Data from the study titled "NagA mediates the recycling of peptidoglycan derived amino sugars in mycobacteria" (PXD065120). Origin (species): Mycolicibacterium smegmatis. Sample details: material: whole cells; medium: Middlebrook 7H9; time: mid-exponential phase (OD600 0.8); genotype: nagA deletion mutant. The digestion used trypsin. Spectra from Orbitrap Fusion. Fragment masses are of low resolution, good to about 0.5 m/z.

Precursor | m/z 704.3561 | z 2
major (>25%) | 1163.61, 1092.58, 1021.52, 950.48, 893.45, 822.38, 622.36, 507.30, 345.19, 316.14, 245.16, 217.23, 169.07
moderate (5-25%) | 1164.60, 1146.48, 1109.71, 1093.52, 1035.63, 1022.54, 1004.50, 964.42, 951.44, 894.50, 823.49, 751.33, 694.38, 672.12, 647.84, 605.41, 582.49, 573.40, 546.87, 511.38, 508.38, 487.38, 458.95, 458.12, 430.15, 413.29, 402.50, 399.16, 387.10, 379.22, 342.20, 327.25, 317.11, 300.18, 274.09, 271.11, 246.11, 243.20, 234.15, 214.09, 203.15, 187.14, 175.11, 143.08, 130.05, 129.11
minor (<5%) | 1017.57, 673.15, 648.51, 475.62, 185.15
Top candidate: IMAAAGAAEDGFRK
Probability correct: 0.99
Close rivals: nothing close
Modifications: none
Elemental formula: C60H98N18O19S
Calculated mass: 1406.6976 Da
Error: +0.0 ppm
Bonds covered: 10 of 13
Protein: acyl-CoA oxidase (MSMEG_4474, A0R0Q9)
Location: 53-66
Protein's organism: Mycolicibacterium smegmatis
Measured neutral mass: 1406.698 Da
Order not shown by the fragments: G11-K14
Fragment ions:
y1-H2O+ 129.11
a2+ 217.23
b2+ 245.16
b3+ 316.14
b4+ 387.10
b5+ 458.12
a6+ 487.38
y4+ 507.30
y4+ M+1 508.38
y10++ 511.38
y11++ 546.87
y12-H2O++ 573.40
y12++ 582.49
y5-NH3+ 605.41
y5+ 622.36
y13++ 647.84
y6+ 751.33
y7+ 822.38
y7+ M+1 823.49
y8+ 893.45
y8+ M+1 894.50
y9+ 950.48
y9+ M+1 951.44
y10-NH3+ 1004.50
y10+ 1021.52
y10+ M+1 1022.54
y11+ 1092.58
y11+ M+1 1093.52
y12-NH3+ 1146.48
y12+ 1163.61
y12+ M+1 1164.60